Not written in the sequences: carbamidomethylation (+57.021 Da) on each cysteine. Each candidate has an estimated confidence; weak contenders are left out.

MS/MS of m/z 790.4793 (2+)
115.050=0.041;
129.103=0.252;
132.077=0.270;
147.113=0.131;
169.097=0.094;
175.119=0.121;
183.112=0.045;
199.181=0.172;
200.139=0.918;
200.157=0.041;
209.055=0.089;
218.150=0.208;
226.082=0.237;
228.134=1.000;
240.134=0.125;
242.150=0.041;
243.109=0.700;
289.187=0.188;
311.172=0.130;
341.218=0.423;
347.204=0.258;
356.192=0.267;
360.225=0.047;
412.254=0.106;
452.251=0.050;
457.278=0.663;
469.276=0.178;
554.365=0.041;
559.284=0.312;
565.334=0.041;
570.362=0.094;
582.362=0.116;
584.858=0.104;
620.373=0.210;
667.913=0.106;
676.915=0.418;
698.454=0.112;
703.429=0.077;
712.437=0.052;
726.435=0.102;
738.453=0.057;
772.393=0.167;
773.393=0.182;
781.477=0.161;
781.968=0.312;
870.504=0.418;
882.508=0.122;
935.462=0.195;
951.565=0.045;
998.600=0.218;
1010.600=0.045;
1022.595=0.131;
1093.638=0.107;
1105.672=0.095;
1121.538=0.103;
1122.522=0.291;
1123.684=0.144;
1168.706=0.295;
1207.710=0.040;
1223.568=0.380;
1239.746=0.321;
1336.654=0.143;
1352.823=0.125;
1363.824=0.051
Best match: NILAGLKGDKLPAAAK
Assignment confidence: 0.99
Molecular formula: C71H126N20O20
Monoisotopic mass: 1578.9457 Da
Bonds covered: 13 of 15
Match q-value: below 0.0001
Neutral mass: 1578.944 Da
Annotation: 147.113 -> y_1; 218.150 -> y_2; 289.187 -> y_3; 360.225 -> y_4; 457.278 -> y_5; 570.362 -> y_6; 698.454 -> y_7; 870.504 -> y_9; 998.600 -> y_10; 1168.706 -> y_12; 584.858 -> y_12^2; 1239.746 -> y_13; 620.373 -> y_13^2; 1352.823 -> y_14; 676.915 -> y_14^2; 228.134 -> b_2; 341.218 -> b_3; 412.254 -> b_4; 469.276 -> b_5; 582.362 -> b_6; 882.508 -> b_9; 1010.600 -> b_10; 1123.684 -> b_11; 129.103 -> y_1-H2O; 667.913 -> y_14-H2O^2; 452.251 -> b_5-NH3; 565.334 -> b_6-NH3; 1105.672 -> b_11-H2O; 200.139 -> a_2; 554.365 -> a_6; 781.477 -> prec-H2O^2; 781.968 -> prec-NH3^2; 169.097 -> internal PA; 240.134 -> internal PAA; 242.150 -> internal LAG; 311.172 -> internal PAAA

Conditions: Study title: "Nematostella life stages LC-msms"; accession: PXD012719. In terms of species, the sample is from Nematostella vectensis. The digest was prepared with trypsin. Fragmentation by HCD; spectra measured on Q Exactive.